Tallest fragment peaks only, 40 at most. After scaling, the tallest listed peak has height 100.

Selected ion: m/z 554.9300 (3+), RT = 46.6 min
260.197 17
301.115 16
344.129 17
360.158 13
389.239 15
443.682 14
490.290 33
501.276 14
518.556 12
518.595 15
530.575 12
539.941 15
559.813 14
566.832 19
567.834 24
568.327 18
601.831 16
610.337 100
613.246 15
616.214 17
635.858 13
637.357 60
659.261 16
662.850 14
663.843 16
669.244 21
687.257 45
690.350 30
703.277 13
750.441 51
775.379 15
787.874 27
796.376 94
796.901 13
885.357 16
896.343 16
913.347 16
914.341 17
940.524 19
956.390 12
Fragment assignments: 610.337 = y(10)^2; 796.376 = y(13)^2; 637.357 = y(5); 750.441 = y(6); 687.257 = b(6); 490.290 = y(4); 690.350 = y(11)^2; 669.244 = b(6)-H2O; 344.129 = b(6)^2; 260.197 = y(2); 659.261 = a(6); 913.347 = b(8); 601.831 = y(10)-NH3^2; 885.357 = a(8); 389.239 = y(3)
Sequence: ADD[-18.0106]C[+57.0215]SRPEIFTELK (45%); alternatively AD[-18.0106]DC[+57.0215]SRPEIFTELK (45%)

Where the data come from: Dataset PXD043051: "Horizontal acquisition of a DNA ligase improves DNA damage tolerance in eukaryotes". The biological material was derived from Adineta vaga. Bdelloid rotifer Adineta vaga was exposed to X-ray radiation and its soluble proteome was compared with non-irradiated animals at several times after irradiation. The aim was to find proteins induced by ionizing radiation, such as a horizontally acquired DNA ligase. Conditions of this sample: material: whole animal soluble protein extract. Proteolytic enzyme: trypsin. The instrument was timsTOF Pro.